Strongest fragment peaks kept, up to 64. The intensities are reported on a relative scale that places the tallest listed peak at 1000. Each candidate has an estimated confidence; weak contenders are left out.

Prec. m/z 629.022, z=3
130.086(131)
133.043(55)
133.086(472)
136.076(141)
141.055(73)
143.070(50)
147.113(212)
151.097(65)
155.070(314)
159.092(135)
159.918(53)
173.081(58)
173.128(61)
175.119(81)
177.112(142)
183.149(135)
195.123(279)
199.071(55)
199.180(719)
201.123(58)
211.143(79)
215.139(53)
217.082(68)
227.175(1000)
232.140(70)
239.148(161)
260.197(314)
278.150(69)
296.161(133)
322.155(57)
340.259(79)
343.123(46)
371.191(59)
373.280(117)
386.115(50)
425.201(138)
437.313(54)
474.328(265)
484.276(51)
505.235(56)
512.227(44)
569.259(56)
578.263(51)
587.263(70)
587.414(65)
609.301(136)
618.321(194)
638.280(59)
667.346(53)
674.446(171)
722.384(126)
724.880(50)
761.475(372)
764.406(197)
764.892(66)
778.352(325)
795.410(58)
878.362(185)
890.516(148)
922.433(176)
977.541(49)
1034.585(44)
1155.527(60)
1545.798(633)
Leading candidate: LLLPPTESGSESSITILK
Probability: 0.99
Molecular formula: C84H145N19O29; Intensity explained: 59%; Bond coverage: 13 of 17; Taxon: Homo sapiens; Neutral mass: 1884.044 Da; Residues the ladder does not order: P5-S8
Ion assignments: y1-NH3 (130.086); y1 (147.113); SI-CO internal (173.128); LP-CO internal (183.149); ES-H2O internal (199.071); a2 (199.180); SI internal (201.123); LP internal (211.143); IT internal (215.139); ES internal (217.082); b2 (227.175); y2 (260.197); PPT-H2O internal (278.150); PPT internal (296.161); b3 (340.259); y3 (373.280); PPTE internal (425.201); b4 (437.313); y4 (474.328); PPTESG internal (569.259); y5 (587.414); y13-H2O^2 (667.346); y6 (674.446); y14^2 (724.880); y7 (761.475); y15-H2O^2 (764.406); y15-NH3^2 (764.892); y8 (890.516); y9 (977.541); y10 (1034.585); y15 (1545.798)

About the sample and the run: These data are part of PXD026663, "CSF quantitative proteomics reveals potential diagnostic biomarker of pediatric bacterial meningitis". Sample from Homo sapiens. Recorded for this sample: material: cerebrospinal fluid. Digestion enzyme: trypsin. Mass spectrometer used: Q Exactive. The peak lists were processed by MaxQuant, which moves fragments of known charge to their 1+ m/z.